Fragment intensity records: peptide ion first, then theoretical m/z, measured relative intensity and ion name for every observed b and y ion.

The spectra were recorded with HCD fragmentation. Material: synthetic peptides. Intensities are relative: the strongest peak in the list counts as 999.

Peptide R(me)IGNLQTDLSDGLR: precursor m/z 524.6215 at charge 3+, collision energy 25
175.119 40 y1
274.145 10 y5^2
284.208 30 b2
284.682 290 b5^2
330.687 50 y6^2
341.230 30 b3
345.224 240 y3
348.711 150 b6^2
399.235 170 b7^2
438.725 80 y8^2
455.272 979 b4
456.749 80 b8^2
460.251 260 y4
502.754 10 y9^2
547.283 999 y5
556.807 30 b10^2
568.357 609 b5
660.367 509 y6
696.415 440 b6
775.394 509 y7
797.463 50 b7
876.442 939 y8
912.490 260 b8
1004.501 50 y9

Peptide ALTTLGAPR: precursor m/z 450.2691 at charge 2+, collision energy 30
175.119 90 y1
185.128 370 b2
257.161 30 y5^2
272.172 100 y2
286.176 100 b3
307.685 10 y6^2
343.209 70 y3
387.224 40 b4
400.230 999 y4
513.314 599 y5
614.362 470 y6
715.410 839 y7

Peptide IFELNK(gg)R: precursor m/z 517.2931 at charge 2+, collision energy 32
175.119 50 y1
261.160 200 b2
390.202 70 b3
417.257 40 y2
460.751 90 y6^2
531.300 200 y3
644.384 440 y4
773.426 999 y5
920.495 440 y6

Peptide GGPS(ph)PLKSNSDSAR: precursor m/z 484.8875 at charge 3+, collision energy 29
115.050 92 b2
175.119 145 y1
246.156 66 y2
268.127 26 y5^2
333.188 421 y3
432.712 408 y8^2
448.215 355 y4
489.254 224 y9^2
535.247 526 y5
537.781 999 y10^2
649.290 197 y6
669.806 39 y12^2
717.333 26 b7
736.322 513 y7
804.365 39 b8
864.417 276 y8
977.501 53 y9

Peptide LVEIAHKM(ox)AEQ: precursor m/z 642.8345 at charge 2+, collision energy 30
147.076 729 y1
213.160 999 b2
276.119 90 y2
342.202 919 b3
347.156 40 y3
380.176 60 y6^2
415.695 100 y7^2
455.286 150 b4
469.760 20 b8^2
472.237 210 y8^2
494.192 50 y4
526.324 80 b5
536.758 589 y9^2
569.800 440 b10^2
586.292 280 y10^2
622.286 290 y5
663.382 130 b6
759.345 450 y6
791.477 110 b7
830.383 549 y7
938.513 50 b8
943.467 220 y8
1009.550 170 b9
1072.509 400 y9
1138.593 230 b10
1171.578 30 y10